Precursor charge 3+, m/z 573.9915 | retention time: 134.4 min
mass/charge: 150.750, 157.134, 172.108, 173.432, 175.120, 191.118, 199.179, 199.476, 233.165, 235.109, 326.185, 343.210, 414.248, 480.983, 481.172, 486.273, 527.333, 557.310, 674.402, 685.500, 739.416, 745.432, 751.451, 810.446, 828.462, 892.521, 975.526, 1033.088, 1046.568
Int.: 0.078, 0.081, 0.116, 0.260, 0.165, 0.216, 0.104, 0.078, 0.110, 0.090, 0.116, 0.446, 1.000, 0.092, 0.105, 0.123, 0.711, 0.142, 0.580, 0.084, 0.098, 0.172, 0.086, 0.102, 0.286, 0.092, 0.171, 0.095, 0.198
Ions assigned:
mz,ion
175.120,y1 +R
343.210,y3 +PA
172.108,y3++
414.248,y4 +A
527.333,y5 +L
674.402,y6 +F
745.432,y7 +A
892.521,y8 +F
828.462,b8
975.526,b9 +F
1046.568,b10 +A
326.185,y3-NH3
739.416,b7-H2O
810.446,b8-H2O
486.273,int. PLFQ
557.310,int. PLFQA
Leading candidate: LPLFQASAFAFLAPAR - very likely, 90%
Mods: none
Calculated monoisotopic mass: 1718.9508 Da
Mass error: +1.1 ppm
Matched intensity: 75%
Bond coverage: 7 of 15
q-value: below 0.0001
Source protein: Solute carrier family 23 member 2 (Slc23a2, Q9EPR4)
Protein's organism: Mus musculus
Measured neutral mass: 1718.953 Da
Order not shown by the fragments: L1-A8, P14-A15

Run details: Species: Mus musculus. Conditions of this sample: material: placental extracellular vesicles; time: embryonic day 10.5; extract: size exclusion chromatography EVs, gel band. The digesting enzyme was trypsin. Note that the instrument was Orbitrap Fusion.